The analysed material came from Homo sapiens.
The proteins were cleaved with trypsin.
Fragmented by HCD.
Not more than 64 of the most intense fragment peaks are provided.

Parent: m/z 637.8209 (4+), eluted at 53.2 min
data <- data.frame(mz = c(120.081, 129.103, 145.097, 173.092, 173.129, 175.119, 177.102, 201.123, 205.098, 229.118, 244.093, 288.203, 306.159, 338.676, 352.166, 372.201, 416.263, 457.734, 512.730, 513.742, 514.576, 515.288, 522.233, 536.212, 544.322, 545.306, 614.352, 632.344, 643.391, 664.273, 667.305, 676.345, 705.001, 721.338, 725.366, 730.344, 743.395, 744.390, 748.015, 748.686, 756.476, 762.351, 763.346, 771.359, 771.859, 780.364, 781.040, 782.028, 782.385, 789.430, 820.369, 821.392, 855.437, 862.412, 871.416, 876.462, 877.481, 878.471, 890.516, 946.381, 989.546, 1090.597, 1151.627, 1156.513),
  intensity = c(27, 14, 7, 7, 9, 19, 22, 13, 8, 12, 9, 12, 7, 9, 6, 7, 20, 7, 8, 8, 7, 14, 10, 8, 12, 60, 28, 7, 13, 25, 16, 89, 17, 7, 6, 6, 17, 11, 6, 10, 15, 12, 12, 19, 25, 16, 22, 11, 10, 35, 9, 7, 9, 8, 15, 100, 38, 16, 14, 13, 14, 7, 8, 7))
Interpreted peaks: {"y1+ +R": 175.119, "y2+ +L": 288.203, "y3+ +Q": 416.263, "y4+ +E": 545.306, "y5+ +M": 676.345, "y5++": 338.676, "y6+ +L": 789.430, "y7+ +S": 876.462, "y8+ +L": 989.546, "y9+ +T": 1090.597, "b2+ +TA": 173.092, "b5+ +KDV": 515.288, "b6+ +V": 614.352, "b7+ +E": 743.395, "b7++": 372.201, "b9++ +NG": 457.734, "b15++": 780.364, "b10-NH3++": 513.742, "b15-H2O++": 771.359, "b17-H2O++": 871.416, "a2+": 145.097, "int LS-CO": 173.129, "int LS": 201.123, "int VE": 229.118, "int EN": 244.093, "b15-H2O++ 13C": 771.859}
Possible peptides:
  TAKDVVENGETADQTLSLMEQLR - high, 99%
Precursor error: +2.3 ppm | Matched intensity: 56% | Protein: Glutamine--tRNA ligase (QARS1, P47897) | Location: 203-225 | Protein's organism: Homo sapiens | Measured neutral mass: 2547.254 Da | Order taken from the database: T1-A2, K3-V5, N8-G9, E10-Q14